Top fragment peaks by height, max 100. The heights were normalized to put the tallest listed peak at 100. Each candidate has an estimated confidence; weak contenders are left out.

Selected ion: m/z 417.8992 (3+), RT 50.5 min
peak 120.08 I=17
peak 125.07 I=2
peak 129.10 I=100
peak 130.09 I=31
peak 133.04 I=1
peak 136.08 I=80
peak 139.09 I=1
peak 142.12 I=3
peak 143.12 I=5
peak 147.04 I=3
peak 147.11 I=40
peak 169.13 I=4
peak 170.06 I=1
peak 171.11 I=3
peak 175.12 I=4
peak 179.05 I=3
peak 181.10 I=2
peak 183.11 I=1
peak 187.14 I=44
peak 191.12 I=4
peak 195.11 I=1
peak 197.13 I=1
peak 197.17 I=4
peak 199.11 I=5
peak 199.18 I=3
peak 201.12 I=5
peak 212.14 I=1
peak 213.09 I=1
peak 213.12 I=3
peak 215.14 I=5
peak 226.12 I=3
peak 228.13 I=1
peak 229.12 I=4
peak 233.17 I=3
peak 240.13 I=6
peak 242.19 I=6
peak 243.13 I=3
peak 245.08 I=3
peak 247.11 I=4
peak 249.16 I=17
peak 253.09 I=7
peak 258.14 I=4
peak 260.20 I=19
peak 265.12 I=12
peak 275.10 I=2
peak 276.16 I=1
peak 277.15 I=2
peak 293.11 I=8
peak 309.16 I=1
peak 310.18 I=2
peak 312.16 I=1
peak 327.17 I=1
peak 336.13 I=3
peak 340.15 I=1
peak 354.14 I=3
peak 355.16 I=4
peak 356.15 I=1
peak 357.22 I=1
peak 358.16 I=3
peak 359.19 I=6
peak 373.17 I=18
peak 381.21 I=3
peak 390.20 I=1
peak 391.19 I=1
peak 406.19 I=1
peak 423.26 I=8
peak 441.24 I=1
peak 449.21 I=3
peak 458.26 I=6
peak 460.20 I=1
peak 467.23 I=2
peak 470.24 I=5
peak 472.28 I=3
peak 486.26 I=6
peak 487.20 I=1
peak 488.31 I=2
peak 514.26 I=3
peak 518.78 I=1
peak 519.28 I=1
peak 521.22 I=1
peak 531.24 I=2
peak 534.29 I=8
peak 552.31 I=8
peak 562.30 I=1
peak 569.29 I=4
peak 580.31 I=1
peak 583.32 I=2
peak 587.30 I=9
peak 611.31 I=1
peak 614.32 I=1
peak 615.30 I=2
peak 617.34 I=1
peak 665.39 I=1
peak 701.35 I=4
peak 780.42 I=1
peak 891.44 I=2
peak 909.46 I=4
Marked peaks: 147.11: y1, 260.20: y2, 423.26: y3, 552.31: y4, 665.39: y5, 780.42: y6, 909.46: y7, 519.28: y8++, 215.14: b2, 472.28: b4, 587.30: b5, 129.10: y1-H2O, 130.09: y1-NH3, 242.19: y2-H2O, 534.29: y4-H2O, 891.44: y7-H2O, 197.13: b2-H2O, 569.29: b5-H2O, 187.14: a2, 201.12: int. DI-CO, 229.12: int. DI, 240.13: int. KE-H2O, 243.13: int. IE, 245.08: int. ED, 249.16: int. YL-CO, 258.14: int. KE, 265.12: int. EY-CO, 275.10: int. EY-H2O, 277.15: int. YL, 293.11: int. EY, 340.15: int. EDI-H2O, 355.16: int. KED-H2O, 358.16: int. EDI, 373.17: int. KED, 406.19: int. IEY, 486.26: int. IKED, 487.20: int. EDIE, 521.22: int. DIEY, 136.08: imm. Y
Likeliest peptide: TIKEDIEYLK
Confidence: 99%
Matched intensity: 75%
Backbone bonds with an ion: 8 of 9
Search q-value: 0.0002
Protein: Lipoprotein, putative (TDE_0117, Q73RH1)
Location: 292-301
Precursor neutral mass: 1250.676 Da
Residues whose order the peaks leave open: T1-I2

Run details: Species sampled: Treponema denticola ATCC 35405. Conditions of this sample: strain: ATCC 35405. The protease used was trypsin. Spectra were acquired on Q Exactive.